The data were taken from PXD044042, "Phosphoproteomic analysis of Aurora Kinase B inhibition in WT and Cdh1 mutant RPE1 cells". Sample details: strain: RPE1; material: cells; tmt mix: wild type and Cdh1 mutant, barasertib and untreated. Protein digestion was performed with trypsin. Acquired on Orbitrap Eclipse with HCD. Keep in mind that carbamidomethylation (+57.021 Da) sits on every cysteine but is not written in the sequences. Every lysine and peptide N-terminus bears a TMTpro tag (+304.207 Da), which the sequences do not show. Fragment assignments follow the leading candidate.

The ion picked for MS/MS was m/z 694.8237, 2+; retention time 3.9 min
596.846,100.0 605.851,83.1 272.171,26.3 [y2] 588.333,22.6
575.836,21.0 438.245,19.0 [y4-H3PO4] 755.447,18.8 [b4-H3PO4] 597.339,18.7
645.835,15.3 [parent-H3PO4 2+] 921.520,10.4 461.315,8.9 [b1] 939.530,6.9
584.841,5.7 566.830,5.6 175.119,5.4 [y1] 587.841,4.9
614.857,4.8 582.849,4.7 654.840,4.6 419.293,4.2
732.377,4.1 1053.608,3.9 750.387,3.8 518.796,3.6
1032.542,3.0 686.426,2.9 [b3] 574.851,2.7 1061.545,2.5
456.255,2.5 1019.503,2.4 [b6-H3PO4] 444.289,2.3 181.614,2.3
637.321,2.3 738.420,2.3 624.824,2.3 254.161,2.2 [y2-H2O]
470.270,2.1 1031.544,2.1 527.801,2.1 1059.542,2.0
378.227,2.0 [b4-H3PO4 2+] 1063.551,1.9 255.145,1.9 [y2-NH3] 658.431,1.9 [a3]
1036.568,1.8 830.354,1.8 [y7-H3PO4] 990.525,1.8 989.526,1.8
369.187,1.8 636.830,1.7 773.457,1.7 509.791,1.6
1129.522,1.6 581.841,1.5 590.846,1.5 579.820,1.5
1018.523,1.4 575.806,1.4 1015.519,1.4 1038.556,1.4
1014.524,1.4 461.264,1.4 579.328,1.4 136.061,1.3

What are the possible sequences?
RPQS(ph)PS(ph)PR - almost certain, 99%

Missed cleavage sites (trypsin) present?
No, none.

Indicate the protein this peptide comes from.
Protein SCAF11 (SCAF11, Q99590), residues 813 to 820.

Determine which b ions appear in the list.
b1 and b3.